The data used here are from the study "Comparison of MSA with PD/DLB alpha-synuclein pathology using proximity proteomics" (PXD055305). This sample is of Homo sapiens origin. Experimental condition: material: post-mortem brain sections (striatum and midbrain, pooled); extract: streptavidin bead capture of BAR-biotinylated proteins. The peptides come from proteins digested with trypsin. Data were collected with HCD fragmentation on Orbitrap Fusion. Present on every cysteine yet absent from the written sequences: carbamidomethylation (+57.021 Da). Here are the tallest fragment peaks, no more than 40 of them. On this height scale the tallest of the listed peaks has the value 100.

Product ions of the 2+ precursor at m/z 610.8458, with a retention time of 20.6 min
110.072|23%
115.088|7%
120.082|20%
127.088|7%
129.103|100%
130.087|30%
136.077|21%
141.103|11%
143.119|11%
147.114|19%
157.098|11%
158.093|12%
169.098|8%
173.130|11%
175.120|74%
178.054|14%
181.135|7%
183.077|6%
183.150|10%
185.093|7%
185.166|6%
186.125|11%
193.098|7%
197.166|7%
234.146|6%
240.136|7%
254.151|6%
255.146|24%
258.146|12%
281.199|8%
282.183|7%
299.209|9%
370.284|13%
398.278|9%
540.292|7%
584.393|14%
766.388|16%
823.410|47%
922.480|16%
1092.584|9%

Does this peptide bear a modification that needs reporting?
No, none to report.

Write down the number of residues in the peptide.
11 residues.

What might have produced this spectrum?
KGLVGPELHDR
Estimated confidence: 99%

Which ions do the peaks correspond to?
110.072	immonium H
158.093	y1-NH3
169.098	b2-NH3
175.120	y1
186.125	b2
254.151	int. VGP
281.199	b3-H2O
282.183	b3-NH3
299.209	b3
370.284	a4
398.278	b4
540.292	y4
766.388	y6
823.410	y7
922.480	y8
1092.584	y10

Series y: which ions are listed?
y1, y4, y6, y7, y8 and y10.

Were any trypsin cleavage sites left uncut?
1 found, after K1.